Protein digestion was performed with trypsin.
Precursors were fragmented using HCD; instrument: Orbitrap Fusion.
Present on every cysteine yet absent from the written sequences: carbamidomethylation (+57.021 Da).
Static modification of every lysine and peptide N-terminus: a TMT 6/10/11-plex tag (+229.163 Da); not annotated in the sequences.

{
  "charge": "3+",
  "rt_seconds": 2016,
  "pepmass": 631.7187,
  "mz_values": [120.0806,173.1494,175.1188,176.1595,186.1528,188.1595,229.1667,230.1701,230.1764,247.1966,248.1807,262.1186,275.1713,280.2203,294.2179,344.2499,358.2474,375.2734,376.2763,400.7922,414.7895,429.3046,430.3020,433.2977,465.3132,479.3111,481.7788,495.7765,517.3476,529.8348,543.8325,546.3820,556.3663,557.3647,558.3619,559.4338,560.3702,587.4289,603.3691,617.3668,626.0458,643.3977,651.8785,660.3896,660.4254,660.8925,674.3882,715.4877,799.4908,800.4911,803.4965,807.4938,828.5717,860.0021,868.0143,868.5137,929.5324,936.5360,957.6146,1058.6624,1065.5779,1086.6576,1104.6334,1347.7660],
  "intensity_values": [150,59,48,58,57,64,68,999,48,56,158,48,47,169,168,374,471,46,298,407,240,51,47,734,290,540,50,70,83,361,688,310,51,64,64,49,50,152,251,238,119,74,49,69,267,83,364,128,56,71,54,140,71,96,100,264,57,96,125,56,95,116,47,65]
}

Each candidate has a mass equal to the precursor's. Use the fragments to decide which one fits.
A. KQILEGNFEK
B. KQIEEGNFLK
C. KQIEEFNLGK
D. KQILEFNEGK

It's C: KQIEEFNLGK. The number of matched b and y ions is 8 for A, 14 for B, 20 for C and 9 for D.

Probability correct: 0.99
Explained peaks:
376.2763  y1
433.2977  y2
546.3820  y3
660.4254  y4
807.4938  y5
936.5360  y6
1065.5779  y7
587.4289  b1
294.2179  b1²⁺
715.4877  b2
358.2474  b2²⁺
828.5717  b3
414.7895  b3²⁺
957.6146  b4
479.3111  b4²⁺
1086.6576  b5
543.8325  b5²⁺
617.3668  b6²⁺
1347.7660  b7
674.3882  b7²⁺
643.3977  y4-NH3
559.4338  a1
1058.6624  a5
626.0458  precursor-NH3³⁺
262.1186  FN internal
120.0806  imm. F
230.1701  cleaved tag